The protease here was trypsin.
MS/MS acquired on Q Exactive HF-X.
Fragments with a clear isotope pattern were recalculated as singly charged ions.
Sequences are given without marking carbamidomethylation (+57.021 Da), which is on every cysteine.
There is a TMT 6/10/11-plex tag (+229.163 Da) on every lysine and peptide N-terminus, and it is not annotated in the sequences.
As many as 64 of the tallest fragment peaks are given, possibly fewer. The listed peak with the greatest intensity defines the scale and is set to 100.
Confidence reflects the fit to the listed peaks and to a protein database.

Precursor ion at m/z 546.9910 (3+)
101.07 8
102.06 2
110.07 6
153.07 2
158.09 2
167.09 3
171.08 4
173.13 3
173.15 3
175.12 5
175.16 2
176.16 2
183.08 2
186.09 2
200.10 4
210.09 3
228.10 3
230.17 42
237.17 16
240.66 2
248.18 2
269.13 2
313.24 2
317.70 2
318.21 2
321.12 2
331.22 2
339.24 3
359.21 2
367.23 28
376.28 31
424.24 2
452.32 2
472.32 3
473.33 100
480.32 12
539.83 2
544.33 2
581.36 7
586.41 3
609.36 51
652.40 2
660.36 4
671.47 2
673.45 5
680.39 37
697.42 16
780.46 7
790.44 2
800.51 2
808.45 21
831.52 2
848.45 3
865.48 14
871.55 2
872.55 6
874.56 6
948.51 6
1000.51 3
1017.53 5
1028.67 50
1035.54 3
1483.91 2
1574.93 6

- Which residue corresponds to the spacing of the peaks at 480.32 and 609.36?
  The residue matching the gap of 129.04 is glutamate (E), residue mass 129.04.

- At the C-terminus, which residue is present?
  It is lysine (K).

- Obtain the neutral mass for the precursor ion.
  Computed: 1637.951 Da. Method: (m/z − 1.00728) × 3.

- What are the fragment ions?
  376.28 [y1 +K]; 473.33 [y2 +P]; 237.17 [y2++]; 586.41 [y3 +L]; 673.45 [y4 +S]; 831.52 [y6 +GT]; 367.23 [b1 +H]; 480.32 [b2 +L]; 240.66 [b2++]; 609.36 [b3 +E]; 680.39 [b4 +A]; 808.45 [b5 +Q]; 865.48 [b6 +G]; 790.44 [b5-H2O]; 848.45 [b6-NH3]; 424.24 [b6-H2O++]; 948.51 [b7-H2O]; 1035.54 [b8-H2O]; 339.24 [a1]; 452.32 [a2]; 581.36 [a3]; 652.40 [a4]; 780.46 [a5]; 158.09 [internal QG-CO]; 186.09 [internal QG]; 200.10 [internal AQ]; 101.07 [Q immonium]; 102.06 [E immonium]; 110.07 [H immonium]; 230.17 [cleaved tag]

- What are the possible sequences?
  HLEAQGTSLPK (confidence 99%)

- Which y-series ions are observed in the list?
  y1, y2, y3, y4 and y6.

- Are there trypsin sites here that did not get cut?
  None.

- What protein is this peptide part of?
  Nucleolus and neural progenitor protein (NEPRO, Q6NW34), residues 405 to 415.